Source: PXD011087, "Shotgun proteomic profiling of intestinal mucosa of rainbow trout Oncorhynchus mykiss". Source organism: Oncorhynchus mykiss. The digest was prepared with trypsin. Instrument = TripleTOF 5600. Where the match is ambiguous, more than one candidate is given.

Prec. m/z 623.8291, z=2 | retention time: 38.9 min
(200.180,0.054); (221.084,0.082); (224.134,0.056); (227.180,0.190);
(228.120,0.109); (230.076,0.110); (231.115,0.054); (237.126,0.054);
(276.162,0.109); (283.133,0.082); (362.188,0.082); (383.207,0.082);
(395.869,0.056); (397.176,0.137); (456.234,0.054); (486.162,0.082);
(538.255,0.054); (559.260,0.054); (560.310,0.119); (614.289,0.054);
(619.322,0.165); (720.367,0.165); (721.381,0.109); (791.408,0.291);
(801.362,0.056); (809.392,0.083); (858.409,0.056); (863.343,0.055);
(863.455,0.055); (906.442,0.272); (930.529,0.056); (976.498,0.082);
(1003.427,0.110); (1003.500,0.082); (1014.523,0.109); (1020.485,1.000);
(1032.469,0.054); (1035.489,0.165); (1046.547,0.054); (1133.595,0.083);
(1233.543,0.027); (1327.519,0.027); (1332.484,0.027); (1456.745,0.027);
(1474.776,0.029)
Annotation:
y9 1020.485
y7 791.408
y8 906.442
b2 227.180
y5 619.322
y6 720.367
internal ND 230.076
b8 858.409
b4 456.234
Interpretation: LLNDATTEIEK
Confidence: confident, 99%
Bonds covered: 6 of 10 | Precursor neutral mass: 1245.644 Da